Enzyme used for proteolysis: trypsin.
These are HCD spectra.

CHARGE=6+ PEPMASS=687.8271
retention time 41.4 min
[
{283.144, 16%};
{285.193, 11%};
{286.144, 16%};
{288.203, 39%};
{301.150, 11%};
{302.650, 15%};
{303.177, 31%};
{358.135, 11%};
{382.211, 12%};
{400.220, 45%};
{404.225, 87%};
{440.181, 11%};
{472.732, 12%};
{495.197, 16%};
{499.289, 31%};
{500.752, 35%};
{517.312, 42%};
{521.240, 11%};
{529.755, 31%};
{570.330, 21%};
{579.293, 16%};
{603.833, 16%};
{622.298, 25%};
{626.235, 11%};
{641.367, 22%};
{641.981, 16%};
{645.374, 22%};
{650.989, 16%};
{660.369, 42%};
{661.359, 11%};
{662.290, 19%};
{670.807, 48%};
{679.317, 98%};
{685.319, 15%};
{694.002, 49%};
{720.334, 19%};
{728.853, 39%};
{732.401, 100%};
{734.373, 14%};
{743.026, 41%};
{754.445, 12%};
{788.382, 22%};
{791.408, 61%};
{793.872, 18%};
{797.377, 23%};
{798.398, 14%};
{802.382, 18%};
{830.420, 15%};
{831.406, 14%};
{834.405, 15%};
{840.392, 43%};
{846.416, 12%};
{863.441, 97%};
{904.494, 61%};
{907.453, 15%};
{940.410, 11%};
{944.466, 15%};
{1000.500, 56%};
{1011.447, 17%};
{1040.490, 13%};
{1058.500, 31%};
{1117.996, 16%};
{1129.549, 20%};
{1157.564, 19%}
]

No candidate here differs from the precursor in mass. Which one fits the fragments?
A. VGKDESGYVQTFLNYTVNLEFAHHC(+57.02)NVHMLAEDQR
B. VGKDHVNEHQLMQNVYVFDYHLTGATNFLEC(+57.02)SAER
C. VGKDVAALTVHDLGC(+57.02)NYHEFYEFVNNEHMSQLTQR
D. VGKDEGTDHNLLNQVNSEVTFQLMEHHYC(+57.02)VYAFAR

Answer C: VGKDVAALTVHDLGC(+57.02)NYHEFYEFVNNEHMSQLTQR.

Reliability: secure
Assigned peaks:
303.18,y2
404.23,y3
517.31,y4
645.37,y5
732.40,y6
863.44,y7
1000.50,y8
500.75,y8^2
1129.55,y9
622.30,y10^2
679.32,y11^2
728.85,y12^2
802.38,y13^2
285.19,b3
400.22,b4
499.29,b5
570.33,b6
641.37,b7
754.45,b8
603.83,b12^2
660.37,b13^2
907.45,b17^2
650.99,b18^3
1040.49,b19^2
694.00,b19^3
743.03,b20^3
797.38,b21^3
840.39,b22^3
846.42,y7-NH3
670.81,y11-NH3^2
720.33,y12-NH3^2
793.87,y13-NH3^2
382.21,b4-H2O
301.15,internal GKD
358.14,internal NNE
440.18,internal EFY
495.20,internal NNEH